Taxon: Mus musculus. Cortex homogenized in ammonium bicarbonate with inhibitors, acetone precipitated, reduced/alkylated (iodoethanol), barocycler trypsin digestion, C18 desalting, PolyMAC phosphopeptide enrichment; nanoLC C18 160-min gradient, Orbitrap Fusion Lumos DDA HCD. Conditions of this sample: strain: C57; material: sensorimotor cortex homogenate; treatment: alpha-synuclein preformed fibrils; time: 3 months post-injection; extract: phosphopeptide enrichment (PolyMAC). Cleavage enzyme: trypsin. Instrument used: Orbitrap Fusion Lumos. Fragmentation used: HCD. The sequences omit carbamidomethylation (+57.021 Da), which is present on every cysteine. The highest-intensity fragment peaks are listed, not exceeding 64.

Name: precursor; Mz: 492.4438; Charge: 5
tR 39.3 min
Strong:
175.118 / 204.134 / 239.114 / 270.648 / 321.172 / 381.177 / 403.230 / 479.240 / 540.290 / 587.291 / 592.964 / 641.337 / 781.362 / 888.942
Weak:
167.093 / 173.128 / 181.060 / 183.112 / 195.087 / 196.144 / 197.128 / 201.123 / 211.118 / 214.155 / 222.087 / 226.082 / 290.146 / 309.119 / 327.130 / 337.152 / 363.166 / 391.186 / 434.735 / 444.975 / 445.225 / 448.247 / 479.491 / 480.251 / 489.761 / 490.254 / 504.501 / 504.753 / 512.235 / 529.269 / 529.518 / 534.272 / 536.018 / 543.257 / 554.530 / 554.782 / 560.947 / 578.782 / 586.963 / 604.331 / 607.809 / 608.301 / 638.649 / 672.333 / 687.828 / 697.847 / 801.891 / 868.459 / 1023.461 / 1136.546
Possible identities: {"ENTVTHPERPWDQGGITHLDR": 0.99}
Chemical formula: C105H160N34O35
Calculated mass: 2457.1785 Da
Bonds covered: 10 of 20
Protein: Protein O-linked-mannose beta-1,4-N-acetylglucosaminyltransferase 2 (Pomgnt2, Q8BW41)
Organism: Mus musculus
Precursor neutral mass: 2457.183 Da
Marked peaks: {"592.96": "y15+++", "239.11": "internal-TH", "888.94": "y15++", "641.34": "y5", "403.23": "y3", "540.29": "y4", "321.17": "y5++", "270.65": "y4++", "781.36": "internal-PERPWD", "175.12": "y1", "490.25": "y9-NH3++", "226.08": "b2-H2O", "173.13": "internal-TV-CO", "434.74": "y8++", "868.46": "y8", "638.65": "y16+++", "211.12": "internal-TH-CO", "290.15": "y2", "672.33": "y17+++", "183.11": "internal-TV-H2O", "327.13": "b3-H2O", "201.12": "internal-TV", "489.76": "y9-H2O++", "697.85": "y12++"}